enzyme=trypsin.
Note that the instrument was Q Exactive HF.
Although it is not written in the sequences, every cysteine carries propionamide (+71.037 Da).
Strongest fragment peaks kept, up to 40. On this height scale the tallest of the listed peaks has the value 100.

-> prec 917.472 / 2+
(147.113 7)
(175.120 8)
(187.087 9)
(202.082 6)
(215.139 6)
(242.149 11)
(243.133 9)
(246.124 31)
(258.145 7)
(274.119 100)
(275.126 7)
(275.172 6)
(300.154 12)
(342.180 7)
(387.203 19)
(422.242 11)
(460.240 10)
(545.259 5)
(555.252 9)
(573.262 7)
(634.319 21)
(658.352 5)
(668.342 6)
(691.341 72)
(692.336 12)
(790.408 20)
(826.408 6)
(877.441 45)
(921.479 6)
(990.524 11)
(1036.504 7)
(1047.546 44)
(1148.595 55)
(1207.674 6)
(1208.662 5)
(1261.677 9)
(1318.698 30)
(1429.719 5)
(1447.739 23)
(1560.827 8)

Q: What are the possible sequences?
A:
1. SWIEGLTGLSVGPDFQK | firm, 99%

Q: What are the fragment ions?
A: 147.11 [y1], 275.17 [y2], 422.24 [y3], 634.32 [y5], 691.34 [y6], 790.41 [y7], 877.44 [y8], 990.52 [y9], 1047.55 [y10], 1148.60 [y11], 1261.68 [y12], 1318.70 [y13], 1447.74 [y14], 1560.83 [y15], 274.12 [b2], 387.20 [b3], 573.26 [b5], 258.15 [y2-NH3], 1429.72 [y14-H2O], 555.25 [b5-H2O], 668.34 [b6-H2O], 826.41 [b8-H2O], 246.12 [a2], 215.14 [int(LT)], 243.13 [int(IE)], 300.15 [int(IEG)]

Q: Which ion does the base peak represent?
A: That peak, m/z 274.119, is b2: the first 2 residues (SW), charge 1+.

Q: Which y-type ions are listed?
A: y1, y2, y3, y5, y6, y7, y8, y9, y10, y11, y12, y13, y14 and y15.

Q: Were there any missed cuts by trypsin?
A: None were missed.

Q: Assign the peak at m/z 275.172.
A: The identity of the m/z 275.172 peak is y2: the last 2 residues (QK), charge 1+.